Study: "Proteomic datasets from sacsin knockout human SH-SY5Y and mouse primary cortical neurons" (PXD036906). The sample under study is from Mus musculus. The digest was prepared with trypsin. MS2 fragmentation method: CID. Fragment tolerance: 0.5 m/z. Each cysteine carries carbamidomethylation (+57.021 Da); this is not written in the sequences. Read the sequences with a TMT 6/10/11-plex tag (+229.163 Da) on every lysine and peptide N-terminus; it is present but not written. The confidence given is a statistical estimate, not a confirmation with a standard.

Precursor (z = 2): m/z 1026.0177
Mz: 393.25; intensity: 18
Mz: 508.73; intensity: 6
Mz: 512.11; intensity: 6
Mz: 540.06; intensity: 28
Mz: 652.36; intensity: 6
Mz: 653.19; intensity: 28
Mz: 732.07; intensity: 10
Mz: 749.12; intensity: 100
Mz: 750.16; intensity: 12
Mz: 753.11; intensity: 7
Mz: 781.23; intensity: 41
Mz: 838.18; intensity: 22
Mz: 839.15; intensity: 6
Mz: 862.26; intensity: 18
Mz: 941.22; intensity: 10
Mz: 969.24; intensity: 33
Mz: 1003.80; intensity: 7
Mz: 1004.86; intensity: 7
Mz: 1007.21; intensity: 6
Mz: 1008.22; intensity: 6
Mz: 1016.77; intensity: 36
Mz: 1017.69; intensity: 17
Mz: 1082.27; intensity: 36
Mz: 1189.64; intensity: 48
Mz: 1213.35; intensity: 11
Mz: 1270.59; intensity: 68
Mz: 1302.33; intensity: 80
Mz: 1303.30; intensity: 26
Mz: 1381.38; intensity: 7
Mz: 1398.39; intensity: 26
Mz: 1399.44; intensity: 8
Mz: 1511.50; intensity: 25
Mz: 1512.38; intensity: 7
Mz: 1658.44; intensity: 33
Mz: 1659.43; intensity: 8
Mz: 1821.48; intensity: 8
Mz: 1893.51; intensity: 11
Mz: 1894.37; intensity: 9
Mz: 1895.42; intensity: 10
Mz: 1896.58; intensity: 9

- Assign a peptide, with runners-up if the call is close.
  YFLQGMGYIPSASMTR
Match probability: 99%
Next best: none

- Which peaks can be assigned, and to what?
  749.12 is y7 | 1302.33 is b9 | 1270.59 is y12 | 781.23 is b4 | 1082.27 is y10 | 1016.77 is precursor-H2O(2+) | 969.24 is b6 | 1658.44 is y15 | 540.06 is b2 | 653.19 is b3 | 1303.30 is b9 13C | 1398.39 is y13 | 1511.50 is y14 | 838.18 is b5 | 862.26 is y8 | 750.16 is y7 13C | 1213.35 is y11 | 732.07 is y7-NH3 | 941.22 is a6 | 1659.43 is y15 13C | 1381.38 is y13-NH3 | 1512.38 is y14 13C | 753.11 is a4 | 839.15 is b5 13C | 512.11 is a2 | 1007.21 is y9-H2O

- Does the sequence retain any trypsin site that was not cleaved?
  None.

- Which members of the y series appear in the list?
  y7, y8, y10, y11, y12, y13, y14 and y15.

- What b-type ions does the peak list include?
  b2, b3, b4, b5, b6 and b9.